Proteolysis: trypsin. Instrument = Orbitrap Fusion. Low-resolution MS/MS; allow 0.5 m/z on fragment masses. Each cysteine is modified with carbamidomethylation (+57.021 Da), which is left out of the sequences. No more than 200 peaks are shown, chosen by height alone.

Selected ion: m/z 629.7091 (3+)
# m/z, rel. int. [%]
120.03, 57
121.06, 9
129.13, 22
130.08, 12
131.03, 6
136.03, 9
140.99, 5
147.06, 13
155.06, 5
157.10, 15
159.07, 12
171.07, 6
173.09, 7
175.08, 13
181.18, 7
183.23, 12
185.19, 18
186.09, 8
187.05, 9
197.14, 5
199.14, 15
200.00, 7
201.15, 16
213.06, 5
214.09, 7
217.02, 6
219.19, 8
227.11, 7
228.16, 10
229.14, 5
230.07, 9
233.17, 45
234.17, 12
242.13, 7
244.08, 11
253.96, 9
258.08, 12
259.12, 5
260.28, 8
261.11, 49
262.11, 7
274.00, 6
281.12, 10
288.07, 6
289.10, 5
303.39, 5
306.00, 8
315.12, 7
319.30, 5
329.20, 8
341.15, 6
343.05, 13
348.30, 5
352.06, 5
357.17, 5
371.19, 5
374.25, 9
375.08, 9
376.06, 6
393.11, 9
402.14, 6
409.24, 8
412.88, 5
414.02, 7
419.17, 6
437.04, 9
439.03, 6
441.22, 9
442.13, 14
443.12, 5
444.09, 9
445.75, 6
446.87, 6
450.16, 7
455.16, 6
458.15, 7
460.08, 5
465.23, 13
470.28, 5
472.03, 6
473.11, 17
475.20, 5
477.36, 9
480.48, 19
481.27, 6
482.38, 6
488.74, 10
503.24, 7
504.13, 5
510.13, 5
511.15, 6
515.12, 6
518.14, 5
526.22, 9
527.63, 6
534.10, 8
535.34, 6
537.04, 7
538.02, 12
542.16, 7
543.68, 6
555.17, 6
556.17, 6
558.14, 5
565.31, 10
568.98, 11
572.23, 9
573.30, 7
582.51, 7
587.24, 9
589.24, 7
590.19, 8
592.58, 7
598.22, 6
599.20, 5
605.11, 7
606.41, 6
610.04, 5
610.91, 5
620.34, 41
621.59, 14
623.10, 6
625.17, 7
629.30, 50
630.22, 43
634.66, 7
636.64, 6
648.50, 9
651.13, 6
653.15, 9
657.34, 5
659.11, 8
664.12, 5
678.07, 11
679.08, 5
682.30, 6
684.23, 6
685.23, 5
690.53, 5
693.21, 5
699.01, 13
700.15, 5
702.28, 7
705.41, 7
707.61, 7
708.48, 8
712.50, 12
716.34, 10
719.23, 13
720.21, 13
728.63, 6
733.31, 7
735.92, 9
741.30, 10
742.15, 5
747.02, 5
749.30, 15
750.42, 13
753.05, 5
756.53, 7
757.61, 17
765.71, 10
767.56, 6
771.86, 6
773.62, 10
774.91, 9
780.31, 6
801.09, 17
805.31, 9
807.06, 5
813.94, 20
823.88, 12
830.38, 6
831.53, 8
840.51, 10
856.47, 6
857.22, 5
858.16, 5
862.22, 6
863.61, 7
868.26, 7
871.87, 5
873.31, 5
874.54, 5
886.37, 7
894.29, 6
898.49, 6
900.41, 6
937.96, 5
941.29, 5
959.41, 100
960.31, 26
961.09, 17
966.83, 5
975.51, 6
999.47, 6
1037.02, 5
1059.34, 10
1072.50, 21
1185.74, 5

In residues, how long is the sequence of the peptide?
It contains 16 residues.

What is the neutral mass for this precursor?
Subtract 1.00728 from the m/z and multiply the result by 3: 1886.105 Da.

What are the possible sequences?
IFLVDNLLPIAIDKFR
Chance of being right: 0.99
Alternatives: none found

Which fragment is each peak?
959.41 (y_8+); 120.03 (F immonium); 261.11 (b_2+); 233.17 (a_2+); 960.31 (y_8+ iso1); 1072.50 (y_9+); 813.94 (y_14++); 757.61 (y_13++); 473.11 (b_4+); 749.30 (y_6+); 719.23 (b_13++); 175.08 (y_1+); 565.31 (y_4+); 375.08 (y_6++); 450.16 (y_3+); 702.28 (b_6+)